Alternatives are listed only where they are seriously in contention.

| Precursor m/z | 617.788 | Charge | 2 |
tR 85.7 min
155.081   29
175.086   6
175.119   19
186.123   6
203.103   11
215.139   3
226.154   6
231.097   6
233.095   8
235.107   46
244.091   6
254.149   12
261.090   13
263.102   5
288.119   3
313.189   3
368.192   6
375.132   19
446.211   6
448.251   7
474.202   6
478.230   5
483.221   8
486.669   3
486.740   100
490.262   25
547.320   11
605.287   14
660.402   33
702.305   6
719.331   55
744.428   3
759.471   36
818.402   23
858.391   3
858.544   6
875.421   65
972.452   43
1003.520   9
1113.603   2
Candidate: DFPGVNDSVER, 99%
PTMs: none | Theoretical neutral mass: 1233.5626 Da | Protein: Sigma factor sigB regulation protein rsbU (B9G79_07190, A0A1Z3N7H7) | Residues: 548-558 | Taxon: Bdellovibrio bacteriovorus | Precursor neutral mass: 1233.561 Da
Ions assigned:
PG internal: 155.081
y1: 175.119
a2: 235.107
PGV internal: 254.149
b2: 263.102
PGVN internal: 368.192
y9-17(2+): 478.230
PGVND internal: 483.221
y9(2+): 486.740
y4: 490.262
y5: 605.287
y6-17: 702.305
y6: 719.331
y7: 818.402
y8-17: 858.391
y8: 875.421
Apparently also in the isolation window: MENVVIVSSVR/2 at m/z 616.84, with b2 261.090, b3 375.132, y4 448.251, b4 474.202, y5 547.320, y6 660.402, y7 759.471, y8 858.544

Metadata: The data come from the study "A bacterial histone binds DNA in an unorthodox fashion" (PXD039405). Experimental condition: organism: Bdellovibrio bacteriovorus; material: cells; extract: whole cell extract; method: Q Exactive, HCD, 120 min gradient. The protein sample was treated with trypsin for digestion. Fragmentation technique: HCD.